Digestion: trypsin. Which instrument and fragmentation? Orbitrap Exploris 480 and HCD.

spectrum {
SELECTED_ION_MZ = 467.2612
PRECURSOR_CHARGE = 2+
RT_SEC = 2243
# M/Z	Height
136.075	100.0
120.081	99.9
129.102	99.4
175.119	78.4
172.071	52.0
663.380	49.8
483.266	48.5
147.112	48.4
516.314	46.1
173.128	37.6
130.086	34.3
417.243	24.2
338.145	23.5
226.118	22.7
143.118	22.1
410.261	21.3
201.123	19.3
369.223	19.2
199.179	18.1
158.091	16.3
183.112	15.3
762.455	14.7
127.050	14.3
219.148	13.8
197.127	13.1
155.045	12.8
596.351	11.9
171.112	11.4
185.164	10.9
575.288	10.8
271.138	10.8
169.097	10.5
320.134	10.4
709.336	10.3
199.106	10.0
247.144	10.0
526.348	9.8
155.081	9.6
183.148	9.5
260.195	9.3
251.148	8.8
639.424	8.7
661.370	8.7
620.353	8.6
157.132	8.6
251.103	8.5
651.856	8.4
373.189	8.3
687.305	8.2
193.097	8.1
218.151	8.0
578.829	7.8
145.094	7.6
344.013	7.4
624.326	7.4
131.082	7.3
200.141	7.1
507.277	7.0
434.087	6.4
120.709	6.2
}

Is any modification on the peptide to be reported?
No, nothing to report.

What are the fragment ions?
120.081 -> Imm-F | 155.045 -> b2-NH3 | 158.091 -> y1-NH3 | 172.071 -> b2 | 175.119 -> y1 | 271.138 -> b3 | 417.243 -> y3 | 516.314 -> y4 | 663.380 -> y5 | 762.455 -> y6

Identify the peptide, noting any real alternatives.
GNVFVLER
ID confidence: 0.98

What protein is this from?
Fibrillin-5, chloroplastic (FBN5, Q5M755), residues 262 to 269; number of other genes with the same peptide: 3.

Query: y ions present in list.
y1, y3, y4, y5 and y6.